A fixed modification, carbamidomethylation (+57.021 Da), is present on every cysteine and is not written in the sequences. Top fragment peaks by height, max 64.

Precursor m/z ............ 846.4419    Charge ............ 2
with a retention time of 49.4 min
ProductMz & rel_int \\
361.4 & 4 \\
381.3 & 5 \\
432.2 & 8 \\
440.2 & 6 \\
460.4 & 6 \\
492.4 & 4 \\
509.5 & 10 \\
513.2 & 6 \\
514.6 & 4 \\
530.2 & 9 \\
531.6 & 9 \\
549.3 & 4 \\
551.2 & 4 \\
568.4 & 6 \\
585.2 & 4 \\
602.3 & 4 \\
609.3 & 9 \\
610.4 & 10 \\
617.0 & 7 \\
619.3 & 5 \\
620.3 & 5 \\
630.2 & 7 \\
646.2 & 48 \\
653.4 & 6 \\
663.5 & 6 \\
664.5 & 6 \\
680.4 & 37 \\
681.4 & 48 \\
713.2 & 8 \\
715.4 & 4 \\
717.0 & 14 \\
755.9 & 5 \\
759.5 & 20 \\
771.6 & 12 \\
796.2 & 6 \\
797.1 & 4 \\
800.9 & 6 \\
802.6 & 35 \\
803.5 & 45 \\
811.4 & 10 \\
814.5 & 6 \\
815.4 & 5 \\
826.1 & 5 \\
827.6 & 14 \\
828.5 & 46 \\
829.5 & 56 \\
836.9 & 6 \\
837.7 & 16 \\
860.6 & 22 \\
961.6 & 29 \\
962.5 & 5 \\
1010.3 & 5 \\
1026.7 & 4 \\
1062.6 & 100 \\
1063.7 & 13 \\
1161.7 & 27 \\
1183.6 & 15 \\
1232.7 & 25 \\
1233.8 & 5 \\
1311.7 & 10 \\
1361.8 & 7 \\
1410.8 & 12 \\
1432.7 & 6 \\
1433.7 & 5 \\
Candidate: VCAEAVTTTLHQVTR[Label:13C(6)] (prob. 99%)
Molecular formula: C64[13C]6H120N22O24S | Theoretical neutral mass: 1690.8768 Da | Error: -4.5 ppm | Protein's organism: Mus musculus | Observed mass: 1690.869 Da | Order taken from the database: V1-C2, T14-R15
Peaks accounted for:
y3	381.3
y4	509.5
y5	646.2
y6	759.5
y7	860.6
y8	961.6
y9	1062.6
y10	1161.7
y11	1232.7
y11++	617.0
y12	1361.8
y12++	681.4
y13++	717.0
b4	460.4
b6	630.2
b11	1183.6
b12	1311.7
b13	1410.8
y4-NH3	492.4
b5-H2O	513.2
b8-H2O	814.5
a4	432.2
a6	602.3
parent-H2O++	837.7
y8 isotope	962.5
y9 isotope	1063.7
y11 isotope	1233.8

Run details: The sample material stems from Mus musculus. Sample details: strain: TtT/GF; material: cultured cells; silac mix: vehicle (light) and TGFβ (heavy); fraction: fraction 15. Peptides were produced with trypsin as the protease. Instrument: LTQ Orbitrap. Expect fragment mass errors of up to 0.5 m/z.